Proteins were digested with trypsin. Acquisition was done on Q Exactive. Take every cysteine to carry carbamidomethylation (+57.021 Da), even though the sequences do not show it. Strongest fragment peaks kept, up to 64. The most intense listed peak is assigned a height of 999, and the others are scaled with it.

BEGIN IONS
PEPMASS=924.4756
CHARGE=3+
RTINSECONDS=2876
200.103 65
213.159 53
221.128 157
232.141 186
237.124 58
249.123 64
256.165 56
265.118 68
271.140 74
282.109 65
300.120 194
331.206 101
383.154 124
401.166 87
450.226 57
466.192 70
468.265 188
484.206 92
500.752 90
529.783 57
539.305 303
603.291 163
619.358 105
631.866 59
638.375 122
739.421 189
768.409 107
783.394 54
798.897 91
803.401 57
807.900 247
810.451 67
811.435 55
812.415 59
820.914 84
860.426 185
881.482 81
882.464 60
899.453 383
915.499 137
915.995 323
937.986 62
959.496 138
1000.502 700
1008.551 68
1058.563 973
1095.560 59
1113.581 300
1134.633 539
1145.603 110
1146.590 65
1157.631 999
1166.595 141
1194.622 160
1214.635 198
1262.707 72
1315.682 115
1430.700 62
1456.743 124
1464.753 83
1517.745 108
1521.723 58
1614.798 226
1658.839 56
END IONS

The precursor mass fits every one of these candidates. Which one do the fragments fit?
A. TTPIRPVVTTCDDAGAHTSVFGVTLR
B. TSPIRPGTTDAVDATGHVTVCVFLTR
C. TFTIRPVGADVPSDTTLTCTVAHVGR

Answer C: TFTIRPVGADVPSDTTLTCTVAHVGR.

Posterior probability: 99%
Marked peaks: 232.141 y2, 331.206 y3, 468.265 y4, 539.305 y5, 638.375 y6, 739.421 y7, 899.453 y8, 450.226 y8++, 1000.502 y9, 500.752 y9++, 1113.581 y10, 1214.635 y11, 1315.682 y12, 1430.700 y13, 1517.745 y14, 1614.798 y15, 807.900 y15++, 249.123 b2, 619.358 b5, 1058.563 b10, 529.783 b10++, 1157.631 b11, 1456.743 b14, 1658.839 b16, 1095.560 y10-H2O, 798.897 y15-H2O++, 1146.590 y22-NH3++, 820.914 b16-H2O++, 221.128 a2, 282.109 internal PSD-H2O, 300.120 internal PSD, 401.166 internal PSDT